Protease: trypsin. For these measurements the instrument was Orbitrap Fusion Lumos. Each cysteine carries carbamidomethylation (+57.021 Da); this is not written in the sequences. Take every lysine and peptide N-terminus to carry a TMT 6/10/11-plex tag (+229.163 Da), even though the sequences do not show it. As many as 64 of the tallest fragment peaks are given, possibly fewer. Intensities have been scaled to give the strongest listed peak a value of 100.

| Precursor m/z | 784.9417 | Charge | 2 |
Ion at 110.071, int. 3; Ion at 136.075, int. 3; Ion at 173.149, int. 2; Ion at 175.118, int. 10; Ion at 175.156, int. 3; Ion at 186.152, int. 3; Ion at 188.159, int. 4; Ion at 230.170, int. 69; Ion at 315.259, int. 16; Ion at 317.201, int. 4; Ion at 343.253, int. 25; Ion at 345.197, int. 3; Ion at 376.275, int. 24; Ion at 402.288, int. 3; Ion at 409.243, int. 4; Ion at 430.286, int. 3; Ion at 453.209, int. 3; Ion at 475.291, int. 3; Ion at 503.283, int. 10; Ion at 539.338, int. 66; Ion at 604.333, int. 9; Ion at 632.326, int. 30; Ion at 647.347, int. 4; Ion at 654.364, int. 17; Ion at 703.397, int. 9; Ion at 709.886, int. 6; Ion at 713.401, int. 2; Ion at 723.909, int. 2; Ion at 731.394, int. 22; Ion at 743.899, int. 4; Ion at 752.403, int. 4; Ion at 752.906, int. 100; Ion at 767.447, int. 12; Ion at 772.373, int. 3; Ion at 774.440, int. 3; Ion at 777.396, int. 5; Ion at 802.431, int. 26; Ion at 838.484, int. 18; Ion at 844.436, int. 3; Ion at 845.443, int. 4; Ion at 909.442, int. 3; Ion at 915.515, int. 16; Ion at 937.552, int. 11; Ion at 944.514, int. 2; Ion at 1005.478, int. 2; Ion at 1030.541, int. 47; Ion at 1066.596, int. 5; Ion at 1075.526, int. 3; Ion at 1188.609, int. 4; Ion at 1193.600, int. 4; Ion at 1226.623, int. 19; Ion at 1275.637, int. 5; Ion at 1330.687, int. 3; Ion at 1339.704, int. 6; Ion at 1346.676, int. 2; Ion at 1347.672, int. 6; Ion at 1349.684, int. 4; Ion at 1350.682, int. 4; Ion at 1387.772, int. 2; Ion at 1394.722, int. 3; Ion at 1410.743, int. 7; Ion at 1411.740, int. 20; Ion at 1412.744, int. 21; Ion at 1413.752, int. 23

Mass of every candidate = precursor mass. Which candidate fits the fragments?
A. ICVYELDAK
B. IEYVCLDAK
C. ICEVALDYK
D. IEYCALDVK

ICEVALDYK, labeled C. Tally of matched b and y ions: 6 for A, 4 for B, 16 for C and 4 for D.

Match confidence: near certain, 99%
Fragment annotation: Y immonium = 136.08, tag ion = 230.17, a1 = 315.26, b1 = 343.25, y1 = 376.28, a2 = 475.29, b2 = 503.28, y2 = 539.34, a3 = 604.33, b3 = 632.33, y3 = 654.36, a4 = 703.40, b4 = 731.39, y4 = 767.45, a5 = 774.44, b5 = 802.43, y5 = 838.48, b6 = 915.52, y6 = 937.55, b7 = 1030.54, y7 = 1066.60, b8 = 1193.60, y8 = 1226.62